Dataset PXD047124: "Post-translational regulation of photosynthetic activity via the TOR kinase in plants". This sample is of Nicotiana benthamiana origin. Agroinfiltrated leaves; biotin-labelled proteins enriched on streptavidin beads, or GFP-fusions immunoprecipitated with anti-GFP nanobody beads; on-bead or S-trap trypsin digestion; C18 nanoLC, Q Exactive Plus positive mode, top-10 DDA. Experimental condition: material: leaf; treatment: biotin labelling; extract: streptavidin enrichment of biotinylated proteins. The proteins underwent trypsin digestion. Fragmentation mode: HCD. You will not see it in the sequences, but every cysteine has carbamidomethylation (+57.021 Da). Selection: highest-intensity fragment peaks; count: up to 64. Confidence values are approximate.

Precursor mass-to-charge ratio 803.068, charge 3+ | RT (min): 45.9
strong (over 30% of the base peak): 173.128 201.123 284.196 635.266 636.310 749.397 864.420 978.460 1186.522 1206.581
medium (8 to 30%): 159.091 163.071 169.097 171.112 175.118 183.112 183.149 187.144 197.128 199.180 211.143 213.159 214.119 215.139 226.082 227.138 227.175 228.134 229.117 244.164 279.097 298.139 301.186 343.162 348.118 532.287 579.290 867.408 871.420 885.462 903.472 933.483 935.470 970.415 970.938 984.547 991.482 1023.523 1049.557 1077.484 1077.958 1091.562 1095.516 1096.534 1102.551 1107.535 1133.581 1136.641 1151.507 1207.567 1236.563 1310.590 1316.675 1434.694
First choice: GLLFGSQGAAAEVDINDLGFQER (high, 99%)
Elemental formula: C105H163N29O36; Cleavages seen: 12 of 22; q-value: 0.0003
Fragment ions:
978.460  y8
636.310  y5
1206.581  y10
749.397  y6
864.420  y7
284.196  b3
175.118  y1
171.112  b2
1091.562  y9
579.290  y4
1434.694  y12
1102.551  b12
885.462  b10-NH3
343.162  int(DIN)
214.119  int(AAA)